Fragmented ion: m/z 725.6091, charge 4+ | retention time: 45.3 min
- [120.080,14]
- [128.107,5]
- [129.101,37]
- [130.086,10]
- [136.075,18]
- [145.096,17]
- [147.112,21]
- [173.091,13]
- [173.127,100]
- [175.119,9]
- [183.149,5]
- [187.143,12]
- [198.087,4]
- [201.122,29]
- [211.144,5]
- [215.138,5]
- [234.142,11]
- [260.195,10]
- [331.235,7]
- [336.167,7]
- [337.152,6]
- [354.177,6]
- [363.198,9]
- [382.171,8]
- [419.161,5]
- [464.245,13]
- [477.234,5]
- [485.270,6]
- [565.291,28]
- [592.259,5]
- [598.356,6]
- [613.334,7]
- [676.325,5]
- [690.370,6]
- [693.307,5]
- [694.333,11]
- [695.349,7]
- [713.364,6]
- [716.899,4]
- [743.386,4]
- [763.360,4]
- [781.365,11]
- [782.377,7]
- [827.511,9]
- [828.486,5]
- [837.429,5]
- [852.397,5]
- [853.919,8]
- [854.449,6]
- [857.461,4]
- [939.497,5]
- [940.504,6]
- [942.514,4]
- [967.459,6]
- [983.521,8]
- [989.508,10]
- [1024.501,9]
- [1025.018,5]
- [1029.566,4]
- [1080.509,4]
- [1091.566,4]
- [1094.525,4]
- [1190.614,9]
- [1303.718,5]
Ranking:
1. KVEQLQQEYTEMKALLDASETTSTR, confident, 99%
Mods: none | Elemental formula: C122H203N33O46S | Theoretical neutral mass: 2898.4281 Da | Explained intensity: 23% | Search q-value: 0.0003 | Organism: Homo sapiens | Residues whose order the peaks leave open: K1-Q4, Q6-E8, Y9-A14, L16-D17, S23-T24
Peaks accounted for:
- [120.080,14] = none
- [128.107,5] = none
- [129.101,37] = none
- [130.086,10] = none
- [136.075,18] = Y immonium
- [145.096,17] = none
- [147.112,21] = none
- [173.091,13] = none
- [173.127,100] = none
- [175.119,9] = y1
- [183.149,5] = none
- [187.143,12] = none
- [198.087,4] = none
- [201.122,29] = none
- [211.144,5] = b2-17
- [215.138,5] = none
- [234.142,11] = none
- [260.195,10] = none
- [331.235,7] = none
- [336.167,7] = none
- [337.152,6] = none
- [354.177,6] = none
- [363.198,9] = y3
- [382.171,8] = none
- [419.161,5] = none
- [464.245,13] = y4
- [477.234,5] = none
- [485.270,6] = b4
- [565.291,28] = y5
- [592.259,5] = none
- [598.356,6] = b5
- [613.334,7] = none
- [676.325,5] = y6-18
- [690.370,6] = none
- [693.307,5] = none
- [694.333,11] = y6
- [695.349,7] = none
- [713.364,6] = none
- [716.899,4] = none
- [743.386,4] = none
- [763.360,4] = y7-18
- [781.365,11] = y7
- [782.377,7] = none
- [827.511,9] = none
- [828.486,5] = none
- [837.429,5] = none
- [852.397,5] = y8
- [853.919,8] = b14^2
- [854.449,6] = none
- [857.461,4] = none
- [939.497,5] = none
- [940.504,6] = none
- [942.514,4] = none
- [967.459,6] = none
- [983.521,8] = b8
- [989.508,10] = none
- [1024.501,9] = none
- [1025.018,5] = none
- [1029.566,4] = none
- [1080.509,4] = y10
- [1091.566,4] = none
- [1094.525,4] = none
- [1190.614,9] = none
- [1303.718,5] = none

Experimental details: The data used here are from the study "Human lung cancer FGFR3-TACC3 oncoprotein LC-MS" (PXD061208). The material is from Homo sapiens. Sample details: strain: A549; material: cell lysate immunoprecipitate; extract: anti-FLAG immunoprecipitation. The protease here was trypsin. Instrument: Orbitrap Exploris 480; fragmentation: HCD.